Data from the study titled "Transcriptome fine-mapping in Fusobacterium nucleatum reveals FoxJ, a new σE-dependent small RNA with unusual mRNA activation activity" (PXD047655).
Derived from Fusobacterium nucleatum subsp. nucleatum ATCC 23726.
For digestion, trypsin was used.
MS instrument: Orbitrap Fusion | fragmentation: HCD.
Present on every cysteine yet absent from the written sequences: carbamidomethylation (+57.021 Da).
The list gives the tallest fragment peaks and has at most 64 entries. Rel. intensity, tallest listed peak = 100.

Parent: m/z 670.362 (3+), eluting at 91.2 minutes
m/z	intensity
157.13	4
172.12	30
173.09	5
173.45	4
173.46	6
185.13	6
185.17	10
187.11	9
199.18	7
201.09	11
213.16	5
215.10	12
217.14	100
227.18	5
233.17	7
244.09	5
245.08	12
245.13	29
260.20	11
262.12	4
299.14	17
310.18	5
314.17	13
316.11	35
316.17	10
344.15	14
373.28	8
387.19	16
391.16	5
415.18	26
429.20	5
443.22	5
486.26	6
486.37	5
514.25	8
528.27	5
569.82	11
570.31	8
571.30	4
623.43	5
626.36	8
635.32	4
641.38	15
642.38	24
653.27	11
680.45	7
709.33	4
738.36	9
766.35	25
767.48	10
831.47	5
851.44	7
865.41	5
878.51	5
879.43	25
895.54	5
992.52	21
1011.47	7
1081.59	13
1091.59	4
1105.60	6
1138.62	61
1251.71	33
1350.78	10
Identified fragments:
y2: 260.20
y3: 373.28
y4: 486.37
y5: 623.43
y6: 680.45
y7: 767.48
y8: 895.54
y10: 1081.59
y11: 1138.62
y11++: 569.82
y12: 1251.71
y12++: 626.36
y13: 1350.78
b2: 245.13
b3: 316.17
y8-NH3: 878.51
a2: 217.14
internal LA-CO: 157.13
internal AE-CO: 173.09
internal LA: 185.13
internal VI-CO: 185.17
internal DV-CO: 187.11
internal II-CO: 199.18
internal AE: 201.09
internal VI: 213.16
internal DV: 215.10
internal II: 227.18
internal GGE: 244.09
internal ED: 245.08
internal LAE: 314.17
internal AED: 316.11
internal EDV: 344.15
internal AEDV: 415.18
internal LAED: 429.20
internal EDVV: 443.22
Sequences that fit:
#1 MLAEDVVIGGEQSGHIILK, 0.50
#2 MIAEDVVIGGEQSGHIILK, 0.50
I/L variants: identical fragment masses.